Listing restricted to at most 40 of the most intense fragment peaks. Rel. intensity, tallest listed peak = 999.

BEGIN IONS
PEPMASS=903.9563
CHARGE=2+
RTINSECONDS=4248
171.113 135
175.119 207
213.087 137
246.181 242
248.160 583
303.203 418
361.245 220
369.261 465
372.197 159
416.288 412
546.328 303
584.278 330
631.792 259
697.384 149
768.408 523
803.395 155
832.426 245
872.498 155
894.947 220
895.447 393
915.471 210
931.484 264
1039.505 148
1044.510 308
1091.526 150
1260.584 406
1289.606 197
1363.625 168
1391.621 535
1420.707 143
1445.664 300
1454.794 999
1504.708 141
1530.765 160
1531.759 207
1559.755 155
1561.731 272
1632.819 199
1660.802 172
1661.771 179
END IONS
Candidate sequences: {"RVLPC[Carbamidomethyl]AAYC[Carbamidomethyl]NGELGVK": "99%"}
Mods: carbamidomethylation on C5 and carbamidomethylation on C9
Formula: C77H127N23O23S2
Error: +3.5 ppm
Matched intensity: 46%
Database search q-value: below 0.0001
From protein: Malate dehydrogenase (mdh, Q5LXE1)
Position in protein: 252-267
Species: Ruegeria pomeroyi
Matched peaks: internal LG = 171.113, y2 = 246.181, y3 = 303.203, b3 = 369.261, y4 = 416.288, b11++ = 631.792, b6 = 697.384, b7 = 768.408, prec-H2O++ = 894.947, prec-NH3++ = 895.447, b8 = 931.484, y9 = 1039.505, b9 = 1091.526, a12 = 1363.625, b12 = 1391.621, b13 = 1504.708, b14 = 1561.731, b15 = 1660.802

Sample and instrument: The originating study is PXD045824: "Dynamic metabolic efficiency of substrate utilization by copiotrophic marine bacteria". Species in the dataset: Alteromonas macleodii and Ruegeria pomeroyi DSS-3. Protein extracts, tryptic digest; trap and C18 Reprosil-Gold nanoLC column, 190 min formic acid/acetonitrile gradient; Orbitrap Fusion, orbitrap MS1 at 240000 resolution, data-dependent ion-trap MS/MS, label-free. Recorded for this sample: strain: DSS-3; material: cells; medium: glucose + acetate. Digest: trypsin. For these measurements the instrument was Orbitrap Fusion.